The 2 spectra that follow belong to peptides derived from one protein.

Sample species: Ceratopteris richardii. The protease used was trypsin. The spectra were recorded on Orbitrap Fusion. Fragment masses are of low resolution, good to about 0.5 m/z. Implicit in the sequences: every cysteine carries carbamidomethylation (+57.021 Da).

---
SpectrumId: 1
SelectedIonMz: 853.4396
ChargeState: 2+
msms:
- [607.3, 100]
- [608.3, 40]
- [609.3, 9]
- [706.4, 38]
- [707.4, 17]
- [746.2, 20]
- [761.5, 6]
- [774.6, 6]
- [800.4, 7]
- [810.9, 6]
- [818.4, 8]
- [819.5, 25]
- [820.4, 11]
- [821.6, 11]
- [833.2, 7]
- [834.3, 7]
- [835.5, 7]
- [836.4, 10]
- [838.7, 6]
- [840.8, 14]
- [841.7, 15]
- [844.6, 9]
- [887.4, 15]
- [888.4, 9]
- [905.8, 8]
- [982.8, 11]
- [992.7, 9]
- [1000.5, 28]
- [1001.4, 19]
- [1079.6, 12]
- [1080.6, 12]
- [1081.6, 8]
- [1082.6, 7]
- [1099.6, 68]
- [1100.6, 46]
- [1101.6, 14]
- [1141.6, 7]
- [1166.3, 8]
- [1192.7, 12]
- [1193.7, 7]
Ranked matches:
1) SPEEALM[+15.9949]ILVPEAYK (almost certain, 99%)
Assignments: {"y5": 607.3, "y5 M+1": 608.3, "y6": 706.4, "y6 M+1": 707.4, "y13++": 761.5, "y7": 819.5, "y7 M+1": 820.4, "p-H2O++": 844.6, "b8": 887.4, "b8 M+1": 888.4, "b9": 1000.5, "b9 M+1": 1001.4, "y9": 1079.6, "b10": 1099.6, "b10 M+1": 1100.6, "y10": 1192.7, "y10 M+1": 1193.7}

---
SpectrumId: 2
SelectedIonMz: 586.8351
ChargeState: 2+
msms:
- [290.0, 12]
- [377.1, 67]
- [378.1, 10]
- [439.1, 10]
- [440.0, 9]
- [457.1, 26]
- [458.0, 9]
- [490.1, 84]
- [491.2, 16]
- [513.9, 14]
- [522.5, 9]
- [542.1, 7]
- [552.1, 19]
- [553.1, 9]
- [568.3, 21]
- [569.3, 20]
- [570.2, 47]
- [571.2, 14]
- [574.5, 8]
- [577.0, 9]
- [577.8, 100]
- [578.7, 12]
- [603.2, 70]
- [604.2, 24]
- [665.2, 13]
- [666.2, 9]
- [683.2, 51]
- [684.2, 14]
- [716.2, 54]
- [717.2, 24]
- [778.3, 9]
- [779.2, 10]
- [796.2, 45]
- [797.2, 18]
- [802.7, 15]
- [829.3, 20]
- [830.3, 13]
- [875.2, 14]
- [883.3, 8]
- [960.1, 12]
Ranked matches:
1) AGSQLLILSDR (almost certain, 99%)
Assignments: {"y2": 290.0, "y3": 377.1, "y3 M+1": 378.1, "b5-H2O": 439.1, "b5": 457.1, "b5 M+1": 458.0, "y4": 490.1, "y4 M+1": 491.2, "b6-H2O": 552.1, "b6": 570.2, "b6 M+1": 571.2, "p-H2O++": 577.8, "y5": 603.2, "y5 M+1": 604.2, "b7-H2O": 665.2, "b7": 683.2, "b7 M+1": 684.2, "y6": 716.2, "y6 M+1": 717.2, "b8-H2O": 778.3, "b8": 796.2, "b8 M+1": 797.2, "y7": 829.3, "y7 M+1": 830.3, "b9": 883.3}

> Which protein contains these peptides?
glutamate synthase (ferredoxin) (KP509_38G027700, A0A8T2Q2J3).